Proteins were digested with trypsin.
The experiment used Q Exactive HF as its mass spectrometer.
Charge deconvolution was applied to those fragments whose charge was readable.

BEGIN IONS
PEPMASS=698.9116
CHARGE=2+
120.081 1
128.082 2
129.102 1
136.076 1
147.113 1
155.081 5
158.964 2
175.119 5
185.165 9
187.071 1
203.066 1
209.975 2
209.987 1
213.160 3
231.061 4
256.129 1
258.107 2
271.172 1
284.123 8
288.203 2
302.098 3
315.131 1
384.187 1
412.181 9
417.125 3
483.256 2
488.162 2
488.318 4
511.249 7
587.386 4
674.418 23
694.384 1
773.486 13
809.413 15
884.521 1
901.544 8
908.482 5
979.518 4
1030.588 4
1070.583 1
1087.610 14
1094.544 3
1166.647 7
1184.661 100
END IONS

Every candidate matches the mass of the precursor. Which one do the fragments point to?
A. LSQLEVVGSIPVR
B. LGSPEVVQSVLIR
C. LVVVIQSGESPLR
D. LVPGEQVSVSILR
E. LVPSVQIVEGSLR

Option D, LVPGEQVSVSILR. Number of matched b and y ions: 1 for A, 3 for B, 4 for C, 11 for D and 5 for E.

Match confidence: secure, 99%
Peak labels: y1 = 175.12, y2 = 288.20, y4 = 488.32, y5 = 587.39, y6 = 674.42, y7 = 773.49, y8 = 901.54, y9 = 1030.59, y10 = 1087.61, y11 = 1184.66, b2 = 213.16, y8-NH3 = 884.52, y10-NH3 = 1070.58, y11-H2O = 1166.65, a2 = 185.17, internal-PG = 155.08, internal-GE = 187.07, internal-EQ = 258.11, internal-PGE = 284.12, internal-GEQ = 315.13, internal-PGEQ = 412.18, internal-PGEQV = 511.25